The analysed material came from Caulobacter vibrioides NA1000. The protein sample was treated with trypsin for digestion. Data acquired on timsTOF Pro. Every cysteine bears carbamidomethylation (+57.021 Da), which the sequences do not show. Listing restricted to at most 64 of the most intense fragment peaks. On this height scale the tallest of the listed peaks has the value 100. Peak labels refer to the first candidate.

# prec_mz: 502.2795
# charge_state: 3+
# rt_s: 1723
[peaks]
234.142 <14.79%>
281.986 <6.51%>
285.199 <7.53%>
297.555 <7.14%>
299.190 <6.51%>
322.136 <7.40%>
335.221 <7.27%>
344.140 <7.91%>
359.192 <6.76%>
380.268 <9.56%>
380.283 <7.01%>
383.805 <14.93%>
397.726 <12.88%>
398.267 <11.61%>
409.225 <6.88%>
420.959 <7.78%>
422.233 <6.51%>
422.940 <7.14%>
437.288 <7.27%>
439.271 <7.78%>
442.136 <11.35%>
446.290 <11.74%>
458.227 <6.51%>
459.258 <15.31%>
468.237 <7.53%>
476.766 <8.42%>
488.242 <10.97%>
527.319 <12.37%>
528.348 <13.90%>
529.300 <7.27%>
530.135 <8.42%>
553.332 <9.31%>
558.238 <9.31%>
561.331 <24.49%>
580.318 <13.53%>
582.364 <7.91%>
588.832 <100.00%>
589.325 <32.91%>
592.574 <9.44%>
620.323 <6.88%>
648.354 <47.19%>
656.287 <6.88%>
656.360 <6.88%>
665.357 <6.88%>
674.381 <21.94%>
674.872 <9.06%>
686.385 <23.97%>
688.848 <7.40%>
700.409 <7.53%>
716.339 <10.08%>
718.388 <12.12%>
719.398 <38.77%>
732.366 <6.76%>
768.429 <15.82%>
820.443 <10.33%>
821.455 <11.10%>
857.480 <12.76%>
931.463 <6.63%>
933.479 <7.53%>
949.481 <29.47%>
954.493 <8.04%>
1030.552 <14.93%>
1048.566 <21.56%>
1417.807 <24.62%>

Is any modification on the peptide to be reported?
No, nothing to report.

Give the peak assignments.
234.142 (y2 +SK), 446.290 (y4 +LV), 561.331 (y5 +D), 648.354 (y6 +S), 719.398 (y7 +A), 820.443 (y8 +T), 949.481 (y9 +E), 1048.566 (y10 +V), 588.832 (y11++ +K), 1417.807 (y14 +AGI), 857.480 (b9), 931.463 (y9-H2O), 1030.552 (y10-H2O), 580.318 (y11-NH3++), 665.357 (y13-NH3++), 700.409 (y14-H2O++), 439.271 (b5-H2O), 768.429 (b8-H2O)

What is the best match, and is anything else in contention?
SAGIKVETASDLVSK [secure, 99%]

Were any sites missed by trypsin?
Uncut after K5; total 1.

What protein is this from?
Electron transfer flavoprotein subunit beta (CCNA_00764, A0A0H3C4K0), residues 227 to 241.

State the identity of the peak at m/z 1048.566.
The signal at m/z 1048.566 corresponds to y10, namely the last 10 residues (VETASDLVSK), charge 1+.